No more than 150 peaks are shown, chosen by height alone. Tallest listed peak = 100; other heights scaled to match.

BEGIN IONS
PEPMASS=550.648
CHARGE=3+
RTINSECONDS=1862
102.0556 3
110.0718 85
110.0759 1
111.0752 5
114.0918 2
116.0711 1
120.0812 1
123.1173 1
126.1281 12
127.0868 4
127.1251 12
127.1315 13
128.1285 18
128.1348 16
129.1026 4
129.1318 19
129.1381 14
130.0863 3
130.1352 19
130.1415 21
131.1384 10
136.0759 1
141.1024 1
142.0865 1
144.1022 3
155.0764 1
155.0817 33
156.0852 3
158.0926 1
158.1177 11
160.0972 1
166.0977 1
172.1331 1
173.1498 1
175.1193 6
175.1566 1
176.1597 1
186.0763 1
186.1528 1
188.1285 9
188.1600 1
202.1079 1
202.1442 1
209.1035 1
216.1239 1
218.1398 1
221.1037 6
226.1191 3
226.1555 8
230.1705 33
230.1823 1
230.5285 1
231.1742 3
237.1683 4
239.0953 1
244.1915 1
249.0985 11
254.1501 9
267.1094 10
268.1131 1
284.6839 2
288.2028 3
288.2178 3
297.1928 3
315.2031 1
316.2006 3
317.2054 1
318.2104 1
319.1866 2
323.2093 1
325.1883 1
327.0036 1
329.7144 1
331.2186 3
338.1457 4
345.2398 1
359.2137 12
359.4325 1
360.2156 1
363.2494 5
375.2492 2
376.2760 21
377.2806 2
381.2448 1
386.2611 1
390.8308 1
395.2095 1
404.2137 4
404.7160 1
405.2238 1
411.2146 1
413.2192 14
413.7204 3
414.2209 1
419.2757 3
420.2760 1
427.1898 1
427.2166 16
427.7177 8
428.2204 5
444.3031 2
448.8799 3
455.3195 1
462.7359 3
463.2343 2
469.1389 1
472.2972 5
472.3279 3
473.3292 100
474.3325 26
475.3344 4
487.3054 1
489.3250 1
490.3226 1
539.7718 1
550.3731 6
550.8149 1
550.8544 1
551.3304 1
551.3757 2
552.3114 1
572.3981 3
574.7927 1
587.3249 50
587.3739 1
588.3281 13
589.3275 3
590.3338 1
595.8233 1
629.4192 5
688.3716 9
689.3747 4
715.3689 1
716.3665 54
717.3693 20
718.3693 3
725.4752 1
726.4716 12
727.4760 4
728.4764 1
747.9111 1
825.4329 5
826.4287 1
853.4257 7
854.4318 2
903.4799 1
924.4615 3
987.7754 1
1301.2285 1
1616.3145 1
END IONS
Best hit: [+229.1629]-EIDEHAPGVPK[+229.1629]
Estimated confidence: secure
PTMs: a TMT 6/10/11-plex tag on the N-terminus and a TMT 6/10/11-plex tag on K11; Molecular formula: C68[13C]8H122N16[15N]2O22; Calculated mass: 1648.9190 Da; Explained intensity: 82%; Backbone bonds with an ion: 10 of 10; Organism: Mus musculus; Precursor neutral mass: 1648.922 Da
Annotation: imm(E) 102.0556, imm(H) 110.0718, imm(H) M+1 111.0752, tag reporter 126.1281, int. PG-CO 127.0868, tag reporter 127.1251, tag reporter 127.1315, tag reporter 128.1285, tag reporter 128.1348, tag reporter 129.1318, tag reporter 129.1381, tag reporter 130.1352, tag reporter 130.1415, tag reporter 131.1384, int. PG 155.0817, int. PG M+1 156.0852, int. HA 209.1035, int. APG 226.1191, whole tag 230.1705, whole tag M+1 231.1742, y2++ 237.1683, int. EH-H2O 249.0985, int. PGV 254.1501, int. EH 267.1094, int. EH M+1 268.1131, int. APGV 325.1883, a1 331.2186, int. EHA 338.1457, b1 359.2137, b1 M+1 360.2156, y1 376.2760, y1 M+1 377.2806, b5++ 427.2166, b5++ M+1 427.7177, b5++ M+2 428.2204, a2 444.3031, y2-H2O 455.3195, b6++ 462.7359, b6++ M+1 463.2343, b2 472.2972, y2 473.3292, y2 M+1 474.3325, y2 M+2 475.3344, b8++ 539.7718, y3 572.3981, b3 587.3249, b3 M+1 588.3281, b3 M+2 589.3275, b3 M+3 590.3338, y4 629.4192, a4 688.3716, a4 M+1 689.3747, b4 716.3665, b4 M+1 717.3693, b4 M+2 718.3693, y5 726.4716, y5 M+1 727.4760, y5 M+2 728.4764, a5 825.4329, a5 M+1 826.4287, b5 853.4257, b5 M+1 854.4318, b6 924.4615

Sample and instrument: Sample from Mus musculus. Sample conditions: strain: C57BL/6 background; material: tibialis anterior muscle; health: mixed: healthy and Duchenne muscular dystrophy models; time: 16 weeks of age; multiplexed genotypes: wild type, mdx, mdx52 (3 mice each); fraction: IEF fraction 57. Digestion protease: trypsin. Instrument: Q Exactive; fragmentation: HCD.